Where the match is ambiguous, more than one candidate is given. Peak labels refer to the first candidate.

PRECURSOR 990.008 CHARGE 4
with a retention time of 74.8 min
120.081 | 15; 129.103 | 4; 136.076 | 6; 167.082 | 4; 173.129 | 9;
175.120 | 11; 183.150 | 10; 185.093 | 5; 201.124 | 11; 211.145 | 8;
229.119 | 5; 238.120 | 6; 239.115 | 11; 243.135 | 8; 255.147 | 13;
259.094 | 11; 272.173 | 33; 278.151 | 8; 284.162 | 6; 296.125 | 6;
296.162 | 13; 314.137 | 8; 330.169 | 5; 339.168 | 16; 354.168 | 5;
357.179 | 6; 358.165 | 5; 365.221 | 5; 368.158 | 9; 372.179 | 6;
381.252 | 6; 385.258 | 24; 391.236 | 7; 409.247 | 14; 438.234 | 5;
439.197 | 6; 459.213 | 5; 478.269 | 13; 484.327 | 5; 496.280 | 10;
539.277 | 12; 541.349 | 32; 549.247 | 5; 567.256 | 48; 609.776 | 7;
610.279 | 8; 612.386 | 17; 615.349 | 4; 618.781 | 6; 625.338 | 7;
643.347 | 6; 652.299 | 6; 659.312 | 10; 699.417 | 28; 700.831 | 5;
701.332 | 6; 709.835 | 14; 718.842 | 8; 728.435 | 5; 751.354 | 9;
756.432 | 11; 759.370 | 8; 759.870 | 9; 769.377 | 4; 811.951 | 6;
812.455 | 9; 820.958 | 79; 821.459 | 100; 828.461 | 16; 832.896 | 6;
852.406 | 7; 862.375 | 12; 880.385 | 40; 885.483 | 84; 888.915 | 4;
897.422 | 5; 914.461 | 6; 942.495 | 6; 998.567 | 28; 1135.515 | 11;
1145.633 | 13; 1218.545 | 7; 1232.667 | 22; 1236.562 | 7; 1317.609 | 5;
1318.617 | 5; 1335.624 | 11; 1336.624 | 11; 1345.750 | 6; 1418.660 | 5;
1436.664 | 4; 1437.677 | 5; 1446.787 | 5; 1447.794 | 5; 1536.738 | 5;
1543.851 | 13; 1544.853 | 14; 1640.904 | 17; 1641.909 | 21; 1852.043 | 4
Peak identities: [(175.120, "y1 +R"), (272.173, "y2 +P"), (385.258, "y3 +L"), (484.327, "y4 +V"), (541.349, "y5 +G"), (612.386, "y6 +A"), (699.417, "y7 +S"), (828.461, "y8 +E"), (885.483, "y9 +G"), (998.567, "y10 +L"), (1145.633, "y11 +F"), (1232.667, "y12 +S"), (1345.750, "y13 +L"), (1543.851, "y15 +PT"), (1640.904, "y16 +P"), (820.958, "y16²⁺"), (239.115, "b2 +TH"), (368.158, "b3 +E"), (439.197, "b4 +A"), (567.256, "b6 +GA"), (880.385, "b9 +PSE"), (1135.515, "b12 +PSA"), (1236.562, "b13 +T"), (618.781, "b13²⁺"), (1335.624, "b14 +V"), (1436.664, "b15 +T"), (718.842, "b15²⁺"), (832.896, "b17²⁺ +VE"), (897.422, "b18²⁺ +E"), (255.147, "y2-NH3"), (811.951, "y16-H2O²⁺"), (549.247, "b6-H2O"), (862.375, "b9-H2O"), (1218.545, "b13-H2O"), (609.776, "b13-H2O²⁺"), (1317.609, "b14-H2O"), (659.312, "b14-H2O²⁺"), (1418.660, "b15-H2O"), (709.835, "b15-H2O²⁺"), (759.370, "b16-H2O²⁺"), (167.082, "internal-PS-H2O"), (173.129, "internal-TV-CO"), (183.150, "internal-PL-CO"), (185.093, "internal-PS"), (201.124, "internal-TV"), (211.145, "internal-PL"), (229.119, "internal-VE"), (243.135, "internal-EL"), (259.094, "internal-EE"), (278.151, "internal-PPT-H2O"), (296.125, "internal-PSE-H2O"), (296.162, "internal-PPT"), (314.137, "internal-PSE"), (330.169, "internal-TVE"), (354.168, "internal-EEL-H2O"), (357.179, "internal-PSAT"), (358.165, "internal-VEE"), (372.179, "internal-EEL"), (409.247, "internal-LPPT"), (459.213, "internal-TVEE"), (496.280, "internal-PPTLS"), (643.347, "internal-PPTLSF"), (120.081, "immonium F"), (610.279, "b13-H2O²⁺ 13C"), (759.870, "b16-H2O²⁺ 13C"), (812.455, "y16-H2O²⁺ 13C"), (821.459, "y16²⁺ 13C"), (1318.617, "b14-H2O 13C"), (1336.624, "b14 13C"), (1437.677, "b15 13C"), (1544.853, "y15 13C"), (1641.909, "y16 13C")]
Peptide call: THEAGAPSEPSATVTVEELEAPLPPTLSFLGESAGVLPR - secure, 99%
Molecular formula: C175H278N44O60 | Theoretical neutral mass: 3956.0055 Da | Matched intensity: 85% | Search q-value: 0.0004 | Species: Zalophus californianus | Precursor neutral mass: 3956.003 Da

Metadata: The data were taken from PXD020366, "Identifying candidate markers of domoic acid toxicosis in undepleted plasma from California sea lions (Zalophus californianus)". The analysed material came from Zalophus californianus. Experimental condition: material: plasma, undepleted. The digest was prepared with trypsin. The experiment used Orbitrap Fusion Lumos as its mass spectrometer.